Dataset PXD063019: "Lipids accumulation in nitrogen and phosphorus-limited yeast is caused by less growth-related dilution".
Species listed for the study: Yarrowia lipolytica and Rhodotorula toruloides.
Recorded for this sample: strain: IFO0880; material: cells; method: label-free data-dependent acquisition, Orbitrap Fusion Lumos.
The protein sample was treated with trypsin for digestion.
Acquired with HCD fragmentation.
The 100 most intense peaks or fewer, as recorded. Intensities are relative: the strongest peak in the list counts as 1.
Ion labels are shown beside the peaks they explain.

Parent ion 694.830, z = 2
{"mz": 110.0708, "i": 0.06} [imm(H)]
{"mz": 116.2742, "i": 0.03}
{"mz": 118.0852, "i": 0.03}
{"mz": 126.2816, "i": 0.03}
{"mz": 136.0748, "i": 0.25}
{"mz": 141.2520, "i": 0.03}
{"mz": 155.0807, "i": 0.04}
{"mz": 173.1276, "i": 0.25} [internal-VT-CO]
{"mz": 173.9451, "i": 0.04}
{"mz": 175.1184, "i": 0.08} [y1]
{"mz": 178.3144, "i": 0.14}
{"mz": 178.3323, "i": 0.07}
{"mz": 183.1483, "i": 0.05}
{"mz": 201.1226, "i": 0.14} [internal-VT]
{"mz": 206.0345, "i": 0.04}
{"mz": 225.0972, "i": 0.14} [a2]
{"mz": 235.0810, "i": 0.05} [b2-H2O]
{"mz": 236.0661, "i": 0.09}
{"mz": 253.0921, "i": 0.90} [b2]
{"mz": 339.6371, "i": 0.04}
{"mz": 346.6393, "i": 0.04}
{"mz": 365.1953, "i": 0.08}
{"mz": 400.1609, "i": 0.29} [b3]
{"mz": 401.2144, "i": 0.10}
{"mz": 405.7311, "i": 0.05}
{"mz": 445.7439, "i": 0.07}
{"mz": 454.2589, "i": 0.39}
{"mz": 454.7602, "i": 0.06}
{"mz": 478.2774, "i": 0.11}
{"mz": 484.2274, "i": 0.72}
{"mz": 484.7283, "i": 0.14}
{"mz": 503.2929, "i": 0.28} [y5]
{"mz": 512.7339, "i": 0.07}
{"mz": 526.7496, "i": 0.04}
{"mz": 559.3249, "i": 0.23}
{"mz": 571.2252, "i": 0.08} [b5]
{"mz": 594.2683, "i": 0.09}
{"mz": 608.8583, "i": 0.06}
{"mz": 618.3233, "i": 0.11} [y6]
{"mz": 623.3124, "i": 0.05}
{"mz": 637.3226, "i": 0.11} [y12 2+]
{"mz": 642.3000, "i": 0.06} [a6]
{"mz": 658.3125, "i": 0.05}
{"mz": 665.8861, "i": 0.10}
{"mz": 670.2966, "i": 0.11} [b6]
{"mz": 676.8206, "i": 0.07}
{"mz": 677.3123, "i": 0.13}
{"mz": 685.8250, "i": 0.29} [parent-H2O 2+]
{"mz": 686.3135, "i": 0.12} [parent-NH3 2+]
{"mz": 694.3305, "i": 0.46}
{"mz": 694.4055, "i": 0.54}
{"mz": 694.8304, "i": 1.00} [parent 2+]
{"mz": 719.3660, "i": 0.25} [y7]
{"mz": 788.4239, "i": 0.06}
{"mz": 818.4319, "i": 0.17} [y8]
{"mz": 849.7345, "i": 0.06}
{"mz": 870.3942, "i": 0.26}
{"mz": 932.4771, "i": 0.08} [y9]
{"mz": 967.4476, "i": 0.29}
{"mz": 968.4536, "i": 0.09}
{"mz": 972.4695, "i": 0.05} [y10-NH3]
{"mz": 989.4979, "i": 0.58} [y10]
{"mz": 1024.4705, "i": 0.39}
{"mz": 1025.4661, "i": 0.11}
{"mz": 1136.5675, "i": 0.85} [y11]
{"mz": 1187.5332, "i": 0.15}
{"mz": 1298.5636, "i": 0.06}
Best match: DHFGNVTN(+0.98)GVTAR 0.99
Calculated monoisotopic mass: 1387.6480 Da; Share of listed intensity explained: 50%; Cleavages seen: 9 of 12; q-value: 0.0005; Observed mass: 1387.645 Da; Order not shown by the fragments: G9-A12